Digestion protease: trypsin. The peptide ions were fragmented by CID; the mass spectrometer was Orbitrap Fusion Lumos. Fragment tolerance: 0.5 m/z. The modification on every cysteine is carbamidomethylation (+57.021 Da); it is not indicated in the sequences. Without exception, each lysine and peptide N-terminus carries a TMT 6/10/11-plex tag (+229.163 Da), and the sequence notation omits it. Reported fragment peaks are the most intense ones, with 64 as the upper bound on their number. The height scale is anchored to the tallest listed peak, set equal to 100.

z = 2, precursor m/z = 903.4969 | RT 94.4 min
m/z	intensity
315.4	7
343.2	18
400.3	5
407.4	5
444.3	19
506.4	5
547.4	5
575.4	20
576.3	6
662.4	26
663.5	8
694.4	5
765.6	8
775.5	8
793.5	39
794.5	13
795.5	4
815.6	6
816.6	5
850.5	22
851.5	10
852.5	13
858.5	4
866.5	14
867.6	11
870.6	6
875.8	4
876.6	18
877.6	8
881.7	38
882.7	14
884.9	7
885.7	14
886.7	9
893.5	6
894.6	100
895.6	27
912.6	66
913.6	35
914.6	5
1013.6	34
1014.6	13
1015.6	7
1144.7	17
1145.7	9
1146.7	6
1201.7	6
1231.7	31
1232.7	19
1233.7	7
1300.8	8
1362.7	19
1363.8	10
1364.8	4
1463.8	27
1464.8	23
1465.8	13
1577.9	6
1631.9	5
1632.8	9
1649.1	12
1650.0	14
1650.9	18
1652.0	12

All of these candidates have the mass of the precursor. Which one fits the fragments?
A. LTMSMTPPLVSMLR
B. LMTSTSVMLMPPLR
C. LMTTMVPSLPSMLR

LTMSMTPPLVSMLR, candidate A. Tally of matched b and y ions: 17 for A, 8 for B and 7 for C.

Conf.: 99%
Ions assigned: {"y4": 506.4, "y7": 815.6, "y8": 912.6, "y9": 1013.6, "y10": 1144.7, "y11": 1231.7, "y12": 1362.7, "y13": 1463.8, "b1": 343.2, "b2": 444.3, "b3": 575.4, "b4": 662.4, "b5": 793.5, "b9": 1201.7, "b10": 1300.8, "b13": 1631.9, "b5-H2O": 775.5, "b6-H2O": 876.6, "a1": 315.4, "a3": 547.4, "a5": 765.6, "a6": 866.5, "p-H2O++": 894.6, "b3 13C": 576.3, "b4 13C": 663.5, "b5 13C": 794.5, "b6-H2O 13C": 877.6, "y8 13C": 913.6, "y9 13C": 1014.6, "y10 13C": 1145.7, "y11 13C": 1232.7, "y12 13C": 1363.8, "y13 13C": 1464.8}